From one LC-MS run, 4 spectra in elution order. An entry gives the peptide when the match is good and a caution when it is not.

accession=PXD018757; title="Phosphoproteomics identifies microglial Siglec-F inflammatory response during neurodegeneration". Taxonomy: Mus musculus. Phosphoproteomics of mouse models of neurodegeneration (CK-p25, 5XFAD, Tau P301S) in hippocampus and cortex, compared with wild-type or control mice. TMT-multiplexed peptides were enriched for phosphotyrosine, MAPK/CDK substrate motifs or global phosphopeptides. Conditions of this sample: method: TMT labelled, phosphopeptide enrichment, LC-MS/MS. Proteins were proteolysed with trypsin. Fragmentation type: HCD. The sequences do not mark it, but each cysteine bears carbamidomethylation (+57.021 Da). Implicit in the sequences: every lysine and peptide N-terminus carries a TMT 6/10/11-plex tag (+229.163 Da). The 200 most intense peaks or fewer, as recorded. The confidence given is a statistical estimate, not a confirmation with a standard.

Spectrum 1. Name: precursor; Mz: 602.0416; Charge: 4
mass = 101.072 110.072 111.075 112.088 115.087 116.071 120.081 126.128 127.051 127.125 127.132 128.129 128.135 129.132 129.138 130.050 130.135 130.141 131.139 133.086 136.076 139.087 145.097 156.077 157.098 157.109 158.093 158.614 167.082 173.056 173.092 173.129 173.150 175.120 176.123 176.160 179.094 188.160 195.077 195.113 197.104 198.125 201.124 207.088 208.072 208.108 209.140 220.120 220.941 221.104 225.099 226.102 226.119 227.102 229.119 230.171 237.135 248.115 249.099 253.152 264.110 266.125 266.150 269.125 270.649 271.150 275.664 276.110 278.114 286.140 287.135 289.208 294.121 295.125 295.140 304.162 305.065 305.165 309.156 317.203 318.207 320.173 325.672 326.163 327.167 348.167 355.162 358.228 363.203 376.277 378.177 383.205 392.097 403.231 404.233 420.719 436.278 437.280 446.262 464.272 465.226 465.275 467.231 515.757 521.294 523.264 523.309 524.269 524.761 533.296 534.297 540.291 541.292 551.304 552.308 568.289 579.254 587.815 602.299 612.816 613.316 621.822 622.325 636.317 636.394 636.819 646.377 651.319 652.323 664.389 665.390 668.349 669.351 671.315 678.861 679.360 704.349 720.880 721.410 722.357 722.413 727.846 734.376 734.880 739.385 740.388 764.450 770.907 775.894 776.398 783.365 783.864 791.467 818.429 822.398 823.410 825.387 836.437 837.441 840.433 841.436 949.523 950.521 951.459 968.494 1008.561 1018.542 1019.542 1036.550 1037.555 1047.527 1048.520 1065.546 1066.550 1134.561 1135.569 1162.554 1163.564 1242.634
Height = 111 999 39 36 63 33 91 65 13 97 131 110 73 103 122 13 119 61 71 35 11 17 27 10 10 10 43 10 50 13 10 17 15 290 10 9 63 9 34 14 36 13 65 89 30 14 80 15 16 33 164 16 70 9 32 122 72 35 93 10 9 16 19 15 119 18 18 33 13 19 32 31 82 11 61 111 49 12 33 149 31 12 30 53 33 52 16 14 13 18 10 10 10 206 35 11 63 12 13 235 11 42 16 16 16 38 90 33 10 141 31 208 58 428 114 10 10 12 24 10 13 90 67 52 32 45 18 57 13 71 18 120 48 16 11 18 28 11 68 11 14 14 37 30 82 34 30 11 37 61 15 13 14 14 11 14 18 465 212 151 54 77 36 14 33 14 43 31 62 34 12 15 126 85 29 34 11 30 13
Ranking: {"SFSLGDLSHS[Phospho]PQTAQHVER": "99%"}
Modifications: phosphorylation on S10
Bond coverage: 17 of 18
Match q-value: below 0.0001
Interpreted peaks:
* 101.072 = Q immonium
* 110.072 = H immonium
* 111.075 = H immonium M+1
* 112.088 = R-NH3 immonium
* 120.081 = F immonium
* 126.128 = reporter ion
* 127.125 = reporter ion
* 127.132 = reporter ion
* 128.129 = reporter ion
* 128.135 = reporter ion
* 129.132 = reporter ion
* 129.138 = reporter ion
* 130.135 = reporter ion
* 130.141 = reporter ion
* 131.139 = reporter ion
* 145.097 = internal TA-CO
* 157.109 = y1-H2O
* 158.093 = y1-NH3
* 173.056 = internal GD
* 173.092 = internal TA
* 173.129 = internal SL-CO
* 175.120 = y1
* 176.123 = y1 M+1
* 197.104 = internal SH-CO
* 198.125 = internal PQ-CO
* 201.124 = internal SL
* 207.088 = internal SH-H2O
* 209.140 = internal HV-CO
* 225.099 = internal SH
* 226.102 = internal SH M+1
* 226.119 = internal PQ
* 229.119 = internal DL
* 230.171 = cleaved tag
* 237.135 = internal HV
* 266.125 = internal QH
* 270.649 = y4++
* 271.150 = y4++ M+1
* 286.140 = internal LGD
* 287.135 = y2-NH3
* 289.208 = a1
* 304.162 = y2
* 305.065 = internal HS[Phospho]
* 305.165 = y2 M+1
* 309.156 = internal PQT-H2O
* 317.203 = b1
* 318.207 = b1 M+1
* 325.672 = y5-H2O++
* 326.163 = y5-NH3++
* 327.167 = internal PQT
* 392.097 = internal SHS[Phospho]
* 403.231 = y3
* 404.233 = y3 M+1
* 420.719 = y7++
* 436.278 = a2
* 437.280 = a2 M+1
* 446.262 = b2-H2O
* 464.272 = b2
* 465.275 = b2 M+1
* 523.264 = y4-NH3
* 523.309 = a3
* 524.761 = y9-NH3++
* 533.296 = b3-H2O
* 534.297 = b3-H2O M+1
* 540.291 = y4
* 541.292 = y4 M+1
* 551.304 = b3
* 552.308 = b3 M+1
* 621.822 = b10-H3PO4++
* 622.325 = b10-H3PO4++ M+1
* 636.317 = y11-H3PO4++
* 636.394 = a4
* 636.819 = y11-H3PO4++ M+1
* 646.377 = b4-H2O
* 651.319 = y5-NH3
* 652.323 = y5-NH3 M+1
* 664.389 = b4
* 665.390 = b4 M+1
* 668.349 = y5
* 669.351 = y5 M+1
* 721.410 = b5
* 722.357 = y6-NH3
* 722.413 = b5 M+1
* 734.376 = b12-H3PO4++
* 734.880 = b12-H3PO4++ M+1
* 739.385 = y6
* 740.388 = y6 M+1
* 783.365 = b12++
* 783.864 = b12++ M+1
* 818.429 = b6-H2O
* 822.398 = y15-H3PO4++
* 823.410 = y7-NH3
* 836.437 = b6
* 837.441 = b6 M+1
* 840.433 = y7
* 841.436 = y7 M+1
* 949.523 = b7
* 950.521 = b7 M+1
* 951.459 = y8-NH3
* 968.494 = y8
* 1008.561 = a8
* 1018.542 = b8-H2O
* 1019.542 = b8-H2O M+1
* 1036.550 = b8
* 1037.555 = b8 M+1
* 1047.527 = y9-H2O
* 1048.520 = y9-NH3
* 1065.546 = y9
* 1066.550 = y9 M+1
* 1134.561 = y10-H3PO4
* 1135.569 = y10-H3PO4 M+1
* 1242.634 = b10-H3PO4

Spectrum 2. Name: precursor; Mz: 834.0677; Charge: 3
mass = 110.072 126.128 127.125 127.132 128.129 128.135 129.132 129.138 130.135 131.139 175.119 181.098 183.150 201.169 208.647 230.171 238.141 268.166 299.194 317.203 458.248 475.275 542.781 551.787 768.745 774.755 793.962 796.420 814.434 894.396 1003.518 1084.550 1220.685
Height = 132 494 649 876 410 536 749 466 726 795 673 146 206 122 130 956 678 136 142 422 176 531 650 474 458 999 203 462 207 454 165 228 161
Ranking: {"S[Phospho]PSGGAAGPLLTPS[Phospho]QSLDGSRR": "25%", "S[Phospho]PSGGAAGPLLTPSQS[Phospho]LDGSRR": "15%", "SPS[Phospho]GGAAGPLLTPS[Phospho]QSLDGSRR": "5%", "SPS[Phospho]GGAAGPLLTPSQS[Phospho]LDGSRR": "5%"}
Interpreted peaks, assuming the first:
* 126.128 = reporter ion
* 127.125 = reporter ion
* 127.132 = reporter ion
* 128.129 = reporter ion
* 128.135 = reporter ion
* 129.132 = reporter ion
* 129.138 = reporter ion
* 130.135 = reporter ion
* 131.139 = reporter ion
* 175.119 = y1
* 230.171 = cleaved tag
* 238.141 = y4++
* 268.166 = internal GPL
* 458.248 = y4-NH3
* 475.275 = y4
* 542.781 = y10-H3PO4++
* 796.420 = b8-H3PO4
* 894.396 = b8
* 1003.518 = y21-H3PO4++
* 1084.550 = y10-H3PO4
* 1220.685 = b12-H3PO4

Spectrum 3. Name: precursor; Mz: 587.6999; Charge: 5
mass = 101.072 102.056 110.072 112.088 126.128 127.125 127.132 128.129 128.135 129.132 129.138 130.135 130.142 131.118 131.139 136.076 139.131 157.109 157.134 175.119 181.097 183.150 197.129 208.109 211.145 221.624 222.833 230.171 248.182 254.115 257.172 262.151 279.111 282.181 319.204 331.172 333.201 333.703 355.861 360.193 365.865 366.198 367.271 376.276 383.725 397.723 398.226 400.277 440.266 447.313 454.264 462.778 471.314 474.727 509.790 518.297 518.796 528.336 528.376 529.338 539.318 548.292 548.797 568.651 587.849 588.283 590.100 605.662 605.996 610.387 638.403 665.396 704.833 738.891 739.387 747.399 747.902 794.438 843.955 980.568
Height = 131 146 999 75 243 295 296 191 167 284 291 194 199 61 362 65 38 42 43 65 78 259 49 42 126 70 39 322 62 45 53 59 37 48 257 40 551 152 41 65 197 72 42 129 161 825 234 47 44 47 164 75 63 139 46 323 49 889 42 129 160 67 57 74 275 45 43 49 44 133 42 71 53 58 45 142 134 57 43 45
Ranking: {"VAAGHELQPLAIVDQRPSS[Phospho]RAS[Phospho]SR": "30%", "VAAGHELQPLAIVDQRPS[Phospho]SRAS[Phospho]SR": "25%", "VAAGHELQPLAIVDQRPS[Phospho]S[Phospho]RASSR": "20%", "VAAGHELQPLAIVDQRPSS[Phospho]RASS[Phospho]R": "5%"}
Interpreted peaks, assuming the first:
* 101.072 = Q immonium
* 102.056 = E immonium
* 110.072 = H immonium
* 112.088 = R-NH3 immonium
* 126.128 = reporter ion
* 127.125 = reporter ion
* 127.132 = reporter ion
* 128.129 = reporter ion
* 128.135 = reporter ion
* 129.132 = reporter ion
* 129.138 = reporter ion
* 130.135 = reporter ion
* 130.142 = reporter ion
* 131.139 = reporter ion
* 157.109 = y1-H2O
* 175.119 = y1
* 183.150 = internal PL-CO
* 211.145 = internal PL
* 230.171 = cleaved tag
* 262.151 = y2
* 282.181 = internal PLA
* 331.172 = y3-H3PO4
* 333.201 = b5++
* 333.703 = b5++ M+1
* 397.723 = b6++
* 398.226 = b6++ M+1
* 400.277 = b2
* 454.264 = b7++
* 471.314 = b3
* 518.297 = b8++
* 518.796 = b8++ M+1
* 528.336 = b4
* 529.338 = b4 M+1
* 665.396 = b5
* 794.438 = b6

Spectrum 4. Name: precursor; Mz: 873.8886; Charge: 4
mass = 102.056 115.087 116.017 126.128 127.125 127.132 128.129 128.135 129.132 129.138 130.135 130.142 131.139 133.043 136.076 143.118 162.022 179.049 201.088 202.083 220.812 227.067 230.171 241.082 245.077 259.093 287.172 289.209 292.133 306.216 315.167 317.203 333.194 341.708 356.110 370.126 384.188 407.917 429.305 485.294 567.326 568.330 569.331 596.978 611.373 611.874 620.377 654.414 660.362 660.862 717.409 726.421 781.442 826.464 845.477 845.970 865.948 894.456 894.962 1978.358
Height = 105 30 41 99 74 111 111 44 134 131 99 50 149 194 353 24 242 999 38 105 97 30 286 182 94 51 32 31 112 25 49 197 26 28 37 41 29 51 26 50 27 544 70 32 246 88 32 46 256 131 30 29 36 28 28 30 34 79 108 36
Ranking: {"SPAT[Phospho]PQAKPDGAAGM[Oxidation]AAEEEEDEYSGGLC": "90%"}
Modifications: phosphorylation on T4 and oxidation on M15
Bond coverage: 7 of 28
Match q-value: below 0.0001
Interpreted peaks:
* 102.056 = E immonium
* 126.128 = reporter ion
* 127.125 = reporter ion
* 127.132 = reporter ion
* 128.129 = reporter ion
* 128.135 = reporter ion
* 129.132 = reporter ion
* 129.138 = reporter ion
* 130.135 = reporter ion
* 130.142 = reporter ion
* 131.139 = reporter ion
* 133.043 = C(cam) immonium
* 136.076 = Y immonium
* 179.049 = y1
* 201.088 = internal AE
* 202.083 = internal SGG
* 227.067 = internal ED-H2O
* 230.171 = cleaved tag
* 241.082 = internal EE-H2O
* 245.077 = internal ED
* 259.093 = internal EE
* 289.209 = a1
* 292.133 = y2
* 315.167 = internal SGGL
* 317.203 = b1
* 429.305 = internal AK
* 485.294 = b3
* 568.330 = b4-H3PO4
* 569.331 = b4-H3PO4 M+1
* 611.373 = b8-H3PO4++
* 611.874 = b8-H3PO4++ M+1
* 654.414 = internal PQAK
* 660.362 = b8++
* 660.862 = b8++ M+1
* 717.409 = b10-H3PO4++
* 781.442 = b12-H3PO4++
* 845.477 = b14-H3PO4++
* 865.948 = b13++
* 894.456 = b14++
* 894.962 = b14++ M+1